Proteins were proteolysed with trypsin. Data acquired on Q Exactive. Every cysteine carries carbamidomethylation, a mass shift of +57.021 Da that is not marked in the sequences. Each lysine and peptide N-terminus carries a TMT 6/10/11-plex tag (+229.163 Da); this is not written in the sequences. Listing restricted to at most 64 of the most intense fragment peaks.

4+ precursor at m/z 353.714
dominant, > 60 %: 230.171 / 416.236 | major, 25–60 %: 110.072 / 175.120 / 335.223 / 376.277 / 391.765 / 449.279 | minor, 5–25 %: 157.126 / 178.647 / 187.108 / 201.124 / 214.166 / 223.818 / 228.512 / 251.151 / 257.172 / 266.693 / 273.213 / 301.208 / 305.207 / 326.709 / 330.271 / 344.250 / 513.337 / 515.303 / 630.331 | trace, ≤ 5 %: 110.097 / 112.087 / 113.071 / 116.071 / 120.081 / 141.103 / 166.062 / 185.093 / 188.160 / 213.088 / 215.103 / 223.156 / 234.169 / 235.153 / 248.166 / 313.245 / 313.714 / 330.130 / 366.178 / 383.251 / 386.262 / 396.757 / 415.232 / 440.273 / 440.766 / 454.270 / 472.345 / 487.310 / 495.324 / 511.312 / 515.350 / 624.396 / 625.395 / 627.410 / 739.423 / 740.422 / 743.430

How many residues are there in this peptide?
Number of residues: 8.

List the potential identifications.
ADVDLHKR - high, 99%

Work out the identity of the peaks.
m/z 110.072: imm H
m/z 112.087: imm R-NH3
m/z 175.120: y1
m/z 187.108: internal DV-CO
m/z 215.103: internal DV
m/z 223.156: internal LH-CO
m/z 223.818: y3 3+
m/z 230.171: cleaved tag
m/z 251.151: internal LH
m/z 266.693: y2 2+
m/z 273.213: a1
m/z 301.208: b1
m/z 326.709: y3-NH3 2+
m/z 330.130: internal DVD
m/z 335.223: y3 2+
m/z 366.178: internal DLH
m/z 383.251: y4-NH3 2+
m/z 391.765: y4 2+
m/z 416.236: b2
m/z 440.273: y5-H2O 2+
m/z 440.766: y5-NH3 2+
m/z 449.279: y5 2+
m/z 487.310: a3
m/z 495.324: internal HK
m/z 515.303: b3
m/z 515.350: y2-NH3
m/z 630.331: b4

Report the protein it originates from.
Small ribosomal subunit protein uS13A (RPS18A, P0CX55), residues 50 to 57.

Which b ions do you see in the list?
b1, b2, b3 and b4.